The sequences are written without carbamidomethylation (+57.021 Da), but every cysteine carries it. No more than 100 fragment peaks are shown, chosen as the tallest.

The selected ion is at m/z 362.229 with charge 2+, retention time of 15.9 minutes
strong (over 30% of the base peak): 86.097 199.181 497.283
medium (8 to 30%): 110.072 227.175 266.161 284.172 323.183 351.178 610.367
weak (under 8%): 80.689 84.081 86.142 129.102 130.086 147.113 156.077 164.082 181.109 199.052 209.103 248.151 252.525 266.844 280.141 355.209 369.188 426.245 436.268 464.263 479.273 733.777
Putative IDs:
1. LLAAAHK 99%
Mods: none; Theoretical neutral mass: 722.4439 Da; Cleavages seen: 6 of 6; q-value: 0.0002; From protein: TldD/PmbA family protein (FUT82_12645, A0A0B7GX77); Protein positions: 8-14; Order not shown by the fragments: none
Ion assignments:
- immonium K-NH3, 84.081
- immonium L/I, 86.097
- immonium H, 110.072
- y1-H2O, 129.102
- y1-NH3, 130.086
- y1, 147.113
- int(AH-CO), 181.109
- a2, 199.181
- int(AH), 209.103
- b2, 227.175
- y2-H2O, 266.161
- int(AAH), 280.141
- y2, 284.172
- int(AAAH), 351.178
- y3, 355.209
- y4, 426.245
- y5, 497.283
- y6, 610.367

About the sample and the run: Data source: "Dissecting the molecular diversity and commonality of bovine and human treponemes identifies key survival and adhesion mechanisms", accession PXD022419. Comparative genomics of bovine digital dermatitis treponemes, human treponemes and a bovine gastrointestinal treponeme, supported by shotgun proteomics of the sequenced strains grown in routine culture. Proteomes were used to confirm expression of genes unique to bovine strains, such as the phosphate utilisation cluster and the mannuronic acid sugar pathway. Conditions of this sample: organism: Treponema phagedenis; material: cell pellet. Proteolysis: trypsin. The measurements were made on Q Exactive.